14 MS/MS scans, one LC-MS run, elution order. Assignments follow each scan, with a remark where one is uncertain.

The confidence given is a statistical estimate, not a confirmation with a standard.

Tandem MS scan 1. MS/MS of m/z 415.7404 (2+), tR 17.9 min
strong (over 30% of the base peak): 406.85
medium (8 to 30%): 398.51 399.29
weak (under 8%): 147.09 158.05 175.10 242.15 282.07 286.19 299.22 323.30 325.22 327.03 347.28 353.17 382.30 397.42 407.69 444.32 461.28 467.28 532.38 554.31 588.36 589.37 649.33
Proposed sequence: QGLANSLK
Estimated confidence: 95%
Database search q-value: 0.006
Assignments:
242.15,y2-H2O
282.07,b3-NH3
347.28,y3
353.17,b4-NH3
406.85,precursor-H2O^2
461.28,y4
467.28,b5-NH3
532.38,y5

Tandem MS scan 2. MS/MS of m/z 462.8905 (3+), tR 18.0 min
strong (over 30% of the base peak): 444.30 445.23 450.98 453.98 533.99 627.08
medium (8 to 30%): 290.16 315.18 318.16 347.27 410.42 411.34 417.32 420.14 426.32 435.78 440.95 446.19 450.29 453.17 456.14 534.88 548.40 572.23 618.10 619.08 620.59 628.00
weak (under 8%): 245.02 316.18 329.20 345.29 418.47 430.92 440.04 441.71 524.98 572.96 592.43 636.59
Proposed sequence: GKFSGASDTEIM(ox)K
Estimated confidence: 55%
Assignments:
315.18,b3-H2O
318.16,b7^2
417.32,b9-H2O^2
420.14,b4 or y7^2
426.32,b9^2
444.30,y12^3
548.40,b6
592.43,y11-H2O^2

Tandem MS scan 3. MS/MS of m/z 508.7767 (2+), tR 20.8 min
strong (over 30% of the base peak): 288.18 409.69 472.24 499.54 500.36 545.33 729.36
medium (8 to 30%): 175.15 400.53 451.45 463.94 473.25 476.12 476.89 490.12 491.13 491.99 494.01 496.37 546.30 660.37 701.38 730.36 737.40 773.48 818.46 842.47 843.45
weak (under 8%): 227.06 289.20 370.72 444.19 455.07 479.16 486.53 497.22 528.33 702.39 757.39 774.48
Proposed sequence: SRLDQELR
Estimated confidence: 90%
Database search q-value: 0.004
Assignments:
175.15,y1
227.06,b2-NH3
288.18,y2
444.19,a4
472.24,b4
473.25,b4 13C
499.54,precursor-H2O^2
528.33,y4-NH3
545.33,y4
546.30,y4 13C
660.37,y5
701.38,a6
729.36,b6
730.36,b6 13C
773.48,y6
774.48,y6 13C
842.47,b7
843.45,b7 13C

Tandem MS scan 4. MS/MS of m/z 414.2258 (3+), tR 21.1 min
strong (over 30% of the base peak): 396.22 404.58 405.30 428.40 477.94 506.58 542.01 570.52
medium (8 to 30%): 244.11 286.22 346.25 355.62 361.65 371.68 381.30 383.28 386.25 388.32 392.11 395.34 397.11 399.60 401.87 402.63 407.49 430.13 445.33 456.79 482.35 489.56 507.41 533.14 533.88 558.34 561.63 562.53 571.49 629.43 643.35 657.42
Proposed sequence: TGQVIEISHTR
Estimated confidence: 85%
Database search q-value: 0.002
Assignments:
371.68,y6^2 or b7^2
386.25,b4
428.40,y7^2
477.94,y8^2
533.88,b10^2
542.01,y9^2
570.52,y10^2

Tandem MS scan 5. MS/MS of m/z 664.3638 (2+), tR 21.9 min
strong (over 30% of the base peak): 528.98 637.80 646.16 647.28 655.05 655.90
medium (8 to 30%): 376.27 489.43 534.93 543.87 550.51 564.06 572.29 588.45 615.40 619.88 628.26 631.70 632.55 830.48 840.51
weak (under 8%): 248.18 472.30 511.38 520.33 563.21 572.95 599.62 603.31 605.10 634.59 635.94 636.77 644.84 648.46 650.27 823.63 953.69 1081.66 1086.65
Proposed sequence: not identified

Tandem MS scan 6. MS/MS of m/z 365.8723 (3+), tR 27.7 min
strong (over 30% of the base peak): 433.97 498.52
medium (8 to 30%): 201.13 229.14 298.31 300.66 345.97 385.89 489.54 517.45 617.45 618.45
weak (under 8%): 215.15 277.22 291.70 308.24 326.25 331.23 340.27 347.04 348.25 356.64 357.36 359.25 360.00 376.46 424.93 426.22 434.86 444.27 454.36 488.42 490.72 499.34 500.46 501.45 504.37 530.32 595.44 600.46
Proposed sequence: no peptide assigned

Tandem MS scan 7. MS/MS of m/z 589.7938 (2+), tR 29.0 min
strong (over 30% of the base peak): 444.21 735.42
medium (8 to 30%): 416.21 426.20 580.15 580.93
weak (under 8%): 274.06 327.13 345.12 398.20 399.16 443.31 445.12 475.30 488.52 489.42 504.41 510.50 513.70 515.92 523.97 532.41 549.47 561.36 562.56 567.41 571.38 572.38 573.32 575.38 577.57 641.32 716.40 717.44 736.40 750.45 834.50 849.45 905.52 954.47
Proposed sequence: TGDAVPFNTTR
Estimated confidence: 85%
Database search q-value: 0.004
Assignments:
274.06,b3
345.12,b4
416.21,a5
426.20,b5-H2O
444.21,b5
445.12,b5 13C
580.93,precursor-H2O^2
735.42,y6
736.40,y6 13C
834.50,y7

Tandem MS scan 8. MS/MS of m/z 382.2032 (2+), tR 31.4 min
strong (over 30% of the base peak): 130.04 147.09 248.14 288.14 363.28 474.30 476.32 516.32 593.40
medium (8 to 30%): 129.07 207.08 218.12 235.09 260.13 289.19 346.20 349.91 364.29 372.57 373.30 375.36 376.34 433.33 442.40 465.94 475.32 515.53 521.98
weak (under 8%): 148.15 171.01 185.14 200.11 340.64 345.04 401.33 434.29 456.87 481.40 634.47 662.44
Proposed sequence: no peptide assigned

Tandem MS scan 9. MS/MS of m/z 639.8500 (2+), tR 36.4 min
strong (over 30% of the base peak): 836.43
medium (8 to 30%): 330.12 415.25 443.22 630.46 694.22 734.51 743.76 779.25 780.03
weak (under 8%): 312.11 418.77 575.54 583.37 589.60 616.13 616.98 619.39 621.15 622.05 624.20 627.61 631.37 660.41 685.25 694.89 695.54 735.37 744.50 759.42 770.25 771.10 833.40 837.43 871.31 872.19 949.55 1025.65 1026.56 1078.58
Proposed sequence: ISEIPQSTLYK
Estimated confidence: 85%
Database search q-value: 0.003
Assignments:
312.11,b3-H2O
330.12,b3
415.25,a4
418.77,y7^2
443.22,b4
583.37,y10^2
836.43,y7
837.43,y7 13C
949.55,y8
1078.58,y9

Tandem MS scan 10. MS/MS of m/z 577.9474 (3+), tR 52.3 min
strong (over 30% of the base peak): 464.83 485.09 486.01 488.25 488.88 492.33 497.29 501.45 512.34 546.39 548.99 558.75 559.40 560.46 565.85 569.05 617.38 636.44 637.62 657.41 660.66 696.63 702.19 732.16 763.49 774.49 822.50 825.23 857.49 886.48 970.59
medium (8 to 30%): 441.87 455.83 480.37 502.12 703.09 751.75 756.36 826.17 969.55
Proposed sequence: none found

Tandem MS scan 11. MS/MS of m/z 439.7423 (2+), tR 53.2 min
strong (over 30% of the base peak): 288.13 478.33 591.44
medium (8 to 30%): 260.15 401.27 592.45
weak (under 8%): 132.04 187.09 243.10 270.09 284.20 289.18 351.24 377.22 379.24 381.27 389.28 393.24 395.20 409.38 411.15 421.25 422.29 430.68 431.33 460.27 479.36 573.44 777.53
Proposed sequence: TWLPFSK
Estimated confidence: 85%
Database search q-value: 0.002
Assignments:
260.15,a2
288.13,b2
381.27,y3
389.28,y6^2
401.27,b3
430.68,precursor-H2O^2
478.33,y4
479.36,y4 13C
573.44,y5-H2O
591.44,y5
592.45,y5 13C

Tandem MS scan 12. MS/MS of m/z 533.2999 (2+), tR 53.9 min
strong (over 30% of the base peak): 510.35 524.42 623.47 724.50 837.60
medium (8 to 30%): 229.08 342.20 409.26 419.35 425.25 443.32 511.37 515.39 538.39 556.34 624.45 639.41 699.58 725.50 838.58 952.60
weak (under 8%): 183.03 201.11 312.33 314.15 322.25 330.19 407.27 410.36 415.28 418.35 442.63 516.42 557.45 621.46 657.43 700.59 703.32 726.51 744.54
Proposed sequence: unidentified

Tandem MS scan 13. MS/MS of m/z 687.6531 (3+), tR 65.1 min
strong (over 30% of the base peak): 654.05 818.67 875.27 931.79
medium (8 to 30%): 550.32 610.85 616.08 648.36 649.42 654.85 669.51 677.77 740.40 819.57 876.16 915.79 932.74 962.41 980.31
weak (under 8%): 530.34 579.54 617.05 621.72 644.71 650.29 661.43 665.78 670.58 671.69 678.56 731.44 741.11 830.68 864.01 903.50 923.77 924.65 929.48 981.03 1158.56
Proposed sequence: MQLETMDLPVYGYQGMGK
Estimated confidence: 60%
Assignments:
530.34,b9^2
550.32,y10^2
661.43,b11^2
740.40,y7
864.01,b15^2
903.50,y8
929.48,b16^2
962.41,b8
1158.56,b10

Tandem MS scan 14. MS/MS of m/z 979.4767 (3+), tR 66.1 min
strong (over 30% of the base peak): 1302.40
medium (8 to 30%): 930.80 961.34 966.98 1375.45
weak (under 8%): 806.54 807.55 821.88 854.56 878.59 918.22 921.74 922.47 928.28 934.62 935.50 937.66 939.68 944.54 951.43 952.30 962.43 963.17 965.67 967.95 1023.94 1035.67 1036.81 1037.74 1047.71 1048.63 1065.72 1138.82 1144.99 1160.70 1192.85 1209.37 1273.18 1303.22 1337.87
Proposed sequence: unidentified

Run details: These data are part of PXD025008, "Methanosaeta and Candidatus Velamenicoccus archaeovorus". Sample details: run type: fraction series; organism: Methanosaeta and Candidatus Velamenicoccus archaeovorus (enrichment culture); material: cells; medium: methanogenic medium with limonene as carbon source; fraction: gel slice 10. Digestion: trypsin. Spectra were acquired by CID fragmentation; the instrument was LTQ Orbitrap Velos. MS2 resolution: low (0.5 m/z tolerance).